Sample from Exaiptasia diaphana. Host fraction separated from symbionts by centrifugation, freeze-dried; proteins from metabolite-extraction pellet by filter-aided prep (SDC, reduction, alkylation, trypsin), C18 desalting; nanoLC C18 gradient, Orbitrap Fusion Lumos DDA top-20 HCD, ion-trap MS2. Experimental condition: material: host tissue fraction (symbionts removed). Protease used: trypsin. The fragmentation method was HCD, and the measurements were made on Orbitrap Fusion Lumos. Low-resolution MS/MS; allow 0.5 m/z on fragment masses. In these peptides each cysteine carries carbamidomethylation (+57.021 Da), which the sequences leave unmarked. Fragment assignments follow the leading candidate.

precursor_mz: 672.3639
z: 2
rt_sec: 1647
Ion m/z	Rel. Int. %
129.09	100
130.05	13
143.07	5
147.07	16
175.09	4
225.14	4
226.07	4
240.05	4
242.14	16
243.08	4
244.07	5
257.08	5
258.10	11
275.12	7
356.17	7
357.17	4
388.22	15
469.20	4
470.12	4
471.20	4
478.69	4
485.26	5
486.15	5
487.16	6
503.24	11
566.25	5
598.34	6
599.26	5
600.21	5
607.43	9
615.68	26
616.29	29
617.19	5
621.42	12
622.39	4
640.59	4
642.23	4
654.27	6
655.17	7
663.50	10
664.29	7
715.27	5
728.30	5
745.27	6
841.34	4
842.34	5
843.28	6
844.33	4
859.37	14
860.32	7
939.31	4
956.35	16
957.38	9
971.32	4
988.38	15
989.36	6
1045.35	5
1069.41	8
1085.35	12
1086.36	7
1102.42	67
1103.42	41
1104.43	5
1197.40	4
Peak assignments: y_1+ at 147.07; y_2+ at 275.12; y_3+ at 388.22; y_4+ at 503.24; y_5+ at 616.29; y_6+ at 745.27; y_7+ at 859.37; y_8+ at 988.38; y_9+ at 1102.42; y_10++ at 615.68; b_2+ at 242.14; b_3+ at 356.17; b_8+ at 956.35; b_9+ at 1069.41; b_10+ at 1197.40; y_1-H2O+ at 129.09; y_2-H2O+ at 257.08; y_2-NH3+ at 258.10; y_5-H2O+ at 598.34; y_7-NH3+ at 842.34; y_8-NH3+ at 971.32; y_9-NH3+ at 1085.35; b_2-NH3+ at 225.14; b_8-NH3+ at 939.31; precursor-H2O++ at 663.50; y_5+ iso1 at 617.19; y_7+ iso1 at 860.32; b_8+ iso1 at 957.38; y_8+ iso1 at 989.36; y_9-NH3+ iso1 at 1086.36; y_9+ iso1 at 1103.42
Sequence: IKNENELDLQK
Probability correct: 99%
Monoisotopic mass: 1342.7092 Da
Error: +3.0 ppm
Explained intensity: 74%
Bond coverage: 10 of 10
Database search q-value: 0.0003
Protein: Uncharacterized protein (A0A913WWE5)
Residues: 1600-1610
Taxon: Exaiptasia diaphana
Precursor neutral mass: 1342.713 Da